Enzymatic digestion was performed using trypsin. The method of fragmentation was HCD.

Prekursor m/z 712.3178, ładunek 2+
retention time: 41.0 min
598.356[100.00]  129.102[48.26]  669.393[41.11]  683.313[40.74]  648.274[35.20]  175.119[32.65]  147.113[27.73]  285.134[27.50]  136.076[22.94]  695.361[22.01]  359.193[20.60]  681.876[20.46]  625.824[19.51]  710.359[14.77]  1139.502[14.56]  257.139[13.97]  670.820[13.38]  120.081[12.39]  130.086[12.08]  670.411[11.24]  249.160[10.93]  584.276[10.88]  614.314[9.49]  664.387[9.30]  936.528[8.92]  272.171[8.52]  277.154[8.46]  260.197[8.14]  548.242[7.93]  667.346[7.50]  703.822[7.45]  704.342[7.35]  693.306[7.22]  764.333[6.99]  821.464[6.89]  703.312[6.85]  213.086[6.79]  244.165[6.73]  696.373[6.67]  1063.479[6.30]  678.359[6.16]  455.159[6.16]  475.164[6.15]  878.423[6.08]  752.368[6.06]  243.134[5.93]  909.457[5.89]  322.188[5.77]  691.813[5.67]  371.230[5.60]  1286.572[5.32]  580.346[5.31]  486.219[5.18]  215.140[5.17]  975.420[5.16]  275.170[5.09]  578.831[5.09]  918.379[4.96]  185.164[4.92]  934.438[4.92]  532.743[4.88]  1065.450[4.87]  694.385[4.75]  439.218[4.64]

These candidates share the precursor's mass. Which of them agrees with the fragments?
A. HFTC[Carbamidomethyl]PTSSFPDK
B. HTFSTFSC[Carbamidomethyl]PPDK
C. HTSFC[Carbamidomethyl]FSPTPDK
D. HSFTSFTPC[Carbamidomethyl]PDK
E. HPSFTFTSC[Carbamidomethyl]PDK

A. b and y ion matches: 8 for A, 5 for B, 4 for C, 4 for D and 4 for E.

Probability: 99%
Interpreted peaks: 120.081: F immonium, 129.102: y1-H2O, 130.086: y1-NH3, 147.113: y1, 257.139: a2, 285.134: b2, 359.193: y3, 703.312: precursor-H2O++, 878.423: y8, 918.379: b8, 1065.450: b9, 1139.502: y10, 1286.572: y11